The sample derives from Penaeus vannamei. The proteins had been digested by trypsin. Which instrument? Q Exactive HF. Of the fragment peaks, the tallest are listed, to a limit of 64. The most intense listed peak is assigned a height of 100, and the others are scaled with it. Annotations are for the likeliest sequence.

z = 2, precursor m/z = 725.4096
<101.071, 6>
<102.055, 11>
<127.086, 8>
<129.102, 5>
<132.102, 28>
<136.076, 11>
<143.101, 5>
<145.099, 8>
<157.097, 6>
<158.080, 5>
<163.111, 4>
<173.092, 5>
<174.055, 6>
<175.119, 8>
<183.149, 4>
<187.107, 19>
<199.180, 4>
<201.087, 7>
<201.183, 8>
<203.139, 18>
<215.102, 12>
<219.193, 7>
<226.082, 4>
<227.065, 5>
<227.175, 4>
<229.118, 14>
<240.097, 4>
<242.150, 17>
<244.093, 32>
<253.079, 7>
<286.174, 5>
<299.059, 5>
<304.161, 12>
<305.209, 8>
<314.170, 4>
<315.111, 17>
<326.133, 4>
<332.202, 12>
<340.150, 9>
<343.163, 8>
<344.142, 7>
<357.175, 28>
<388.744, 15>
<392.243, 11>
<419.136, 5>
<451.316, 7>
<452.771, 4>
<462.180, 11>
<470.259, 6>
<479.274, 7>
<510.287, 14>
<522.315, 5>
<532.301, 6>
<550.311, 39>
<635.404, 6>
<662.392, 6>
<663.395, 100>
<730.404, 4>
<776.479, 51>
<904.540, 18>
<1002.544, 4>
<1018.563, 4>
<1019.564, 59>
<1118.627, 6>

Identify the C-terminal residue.
Leucine or isoleucine (L/I)

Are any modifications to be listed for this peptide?
Yep: an iTRAQ 8-plex tag on the N-terminus.

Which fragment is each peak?
132.10: y1 +L; 203.14: y2 +A; 392.24: b1 +[iTRAQ8plex]-S; 479.27: b2 +S; 550.31: b3 +A; 663.40: b4 +L; 776.48: b5 +L; 904.54: b6 +Q; 1019.56: b7 +D; 1118.63: b8 +V; 314.17: y3-H2O; 532.30: b3-H2O; 1002.54: b7-NH3; 522.32: a3; 635.40: a4; 173.09: internal EA-CO; 187.11: internal DV-CO; 199.18: internal LL-CO; 201.09: internal EA; 215.10: internal DV; 227.18: internal LL; 229.12: internal VE; 242.15: internal LQ; 244.09: internal QD; 326.13: internal DVE-H2O; 343.16: internal QDV; 344.14: internal DVE; 357.18: internal LQD; 470.26: internal LLQD; 101.07: imm(Q); 102.06: imm(E); 305.21: tag ion

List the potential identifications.
[iTRAQ8plex]-SSALLQDVEAL
Chance of being right: 0.99
Other possibilities: n/a